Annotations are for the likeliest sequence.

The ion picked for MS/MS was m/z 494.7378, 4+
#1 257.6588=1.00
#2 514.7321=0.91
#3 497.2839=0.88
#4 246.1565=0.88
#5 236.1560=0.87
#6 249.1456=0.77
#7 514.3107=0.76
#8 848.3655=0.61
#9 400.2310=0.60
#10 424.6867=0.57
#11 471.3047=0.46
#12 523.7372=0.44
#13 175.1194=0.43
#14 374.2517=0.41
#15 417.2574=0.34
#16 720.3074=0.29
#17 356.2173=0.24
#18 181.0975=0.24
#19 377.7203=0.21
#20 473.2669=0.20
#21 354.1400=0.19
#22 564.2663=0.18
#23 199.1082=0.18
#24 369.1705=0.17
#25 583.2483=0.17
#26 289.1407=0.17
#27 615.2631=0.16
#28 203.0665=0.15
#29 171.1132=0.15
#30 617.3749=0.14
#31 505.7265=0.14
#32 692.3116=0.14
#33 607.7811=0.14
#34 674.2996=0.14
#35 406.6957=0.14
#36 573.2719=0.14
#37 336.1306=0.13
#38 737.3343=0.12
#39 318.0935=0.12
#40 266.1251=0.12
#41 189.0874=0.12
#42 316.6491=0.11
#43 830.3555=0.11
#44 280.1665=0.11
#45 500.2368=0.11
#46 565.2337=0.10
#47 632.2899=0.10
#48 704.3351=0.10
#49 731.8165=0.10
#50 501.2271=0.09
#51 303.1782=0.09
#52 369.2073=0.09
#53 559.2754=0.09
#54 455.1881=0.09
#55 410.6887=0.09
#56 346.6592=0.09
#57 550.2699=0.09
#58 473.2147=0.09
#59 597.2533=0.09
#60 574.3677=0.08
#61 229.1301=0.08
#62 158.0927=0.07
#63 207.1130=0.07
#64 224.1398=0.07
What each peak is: [(175.1194, "y1 +R"), (246.1565, "y2 +A"), (417.2574, "y3 +K[Carbamyl]"), (514.3107, "y4 +P"), (257.6588, "y4(2+)"), (354.1400, "b3 +SEH"), (455.1881, "b4 +T"), (583.2483, "b5 +Q"), (720.3074, "b6 +H"), (848.3655, "b7 +Q"), (424.6867, "b7(2+)"), (473.2147, "b8(2+) +P"), (523.7372, "b9(2+) +T"), (573.2719, "b10(2+) +V"), (674.2996, "b12(2+) +SD"), (731.8165, "b13(2+) +D"), (158.0927, "y1-NH3"), (229.1301, "y2-NH3"), (400.2310, "y3-NH3"), (497.2839, "y4-NH3"), (249.1456, "y4-NH3(2+)"), (336.1306, "b3-H2O"), (565.2337, "b5-H2O"), (830.3555, "b7-H2O"), (514.7321, "b9-H2O(2+)"), (564.2663, "b10-H2O(2+)"), (607.7811, "b11-H2O(2+)"), (189.0874, "a2"), (692.3116, "a6"), (171.1132, "int PT-CO"), (181.0975, "int PT-H2O"), (199.1082, "int PT"), (203.0665, "int SD"), (266.1251, "int QH"), (318.0935, "int SDD"), (500.2368, "int PTVSD"), (615.2631, "int PTVSDD")]
Top hit: SEHTQHQPTVSDDPK[Carbamyl]AR (strong)
Modified residues: carbamylation on K15
Formula: C80H126N28O31
Theoretical neutral mass: 1974.9144 Da
Matched intensity: 72%
Backbone bonds with an ion: 13 of 16
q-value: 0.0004
From protein: DUF3386 family protein (NITINOP_3026, A0A0S4KXS5)
Position in protein: 2-18
Protein's organism: Candidatus Nitrospira
Measured neutral mass: 1974.922 Da
Residues the ladder does not order: S1-H3, S11-D12

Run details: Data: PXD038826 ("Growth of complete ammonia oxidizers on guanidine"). Species of origin: Candidatus Nitrospira inopinata. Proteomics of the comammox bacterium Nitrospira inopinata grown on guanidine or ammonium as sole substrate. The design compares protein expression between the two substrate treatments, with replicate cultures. Digestion enzyme: trypsin. Mass spectrometer: Q Exactive HF. Fragmentation method: HCD.